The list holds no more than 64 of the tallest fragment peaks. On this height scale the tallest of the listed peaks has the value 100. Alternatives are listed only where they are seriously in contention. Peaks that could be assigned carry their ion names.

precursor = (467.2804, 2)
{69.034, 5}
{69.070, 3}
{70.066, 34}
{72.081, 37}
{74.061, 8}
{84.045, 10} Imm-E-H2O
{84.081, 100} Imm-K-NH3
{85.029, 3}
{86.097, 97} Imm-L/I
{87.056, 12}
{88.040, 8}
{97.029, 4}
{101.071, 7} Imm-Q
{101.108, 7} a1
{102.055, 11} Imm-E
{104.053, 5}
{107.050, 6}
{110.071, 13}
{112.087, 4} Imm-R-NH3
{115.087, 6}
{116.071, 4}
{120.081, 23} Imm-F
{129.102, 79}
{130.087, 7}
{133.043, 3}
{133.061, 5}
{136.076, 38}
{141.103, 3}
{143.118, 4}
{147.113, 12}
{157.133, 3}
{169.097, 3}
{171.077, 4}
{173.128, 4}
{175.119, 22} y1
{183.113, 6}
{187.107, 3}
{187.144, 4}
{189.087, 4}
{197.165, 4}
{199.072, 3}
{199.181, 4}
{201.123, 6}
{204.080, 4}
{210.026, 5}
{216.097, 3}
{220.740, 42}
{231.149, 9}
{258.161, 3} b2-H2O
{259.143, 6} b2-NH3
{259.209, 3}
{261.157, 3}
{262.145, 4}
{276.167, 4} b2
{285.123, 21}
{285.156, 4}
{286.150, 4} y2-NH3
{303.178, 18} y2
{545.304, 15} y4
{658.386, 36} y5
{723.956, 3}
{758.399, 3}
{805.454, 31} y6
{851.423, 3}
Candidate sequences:
* KFLLEQR, 99%
PTMs: none | Chemical formula: C43H72N12O11 | Precursor error: +2.0 ppm | Matched intensity: 47% | Bonds covered: 5 of 6 | Source protein: Nuclear migration protein nudC (PF3D7_0813200, Q8IAW7) | Residues: 276-282 | Organism: Plasmodium falciparum | Neutral mass: 932.546 Da | Order not shown by the fragments: L4-E5

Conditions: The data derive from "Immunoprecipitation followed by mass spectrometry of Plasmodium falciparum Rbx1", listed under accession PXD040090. The sample was prepared from Plasmodium falciparum 3D7. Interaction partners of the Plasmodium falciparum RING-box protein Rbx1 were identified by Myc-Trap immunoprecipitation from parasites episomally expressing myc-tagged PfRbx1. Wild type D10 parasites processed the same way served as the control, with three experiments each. The sample was digested using trypsin. These are HCD spectra acquired on Q Exactive HF.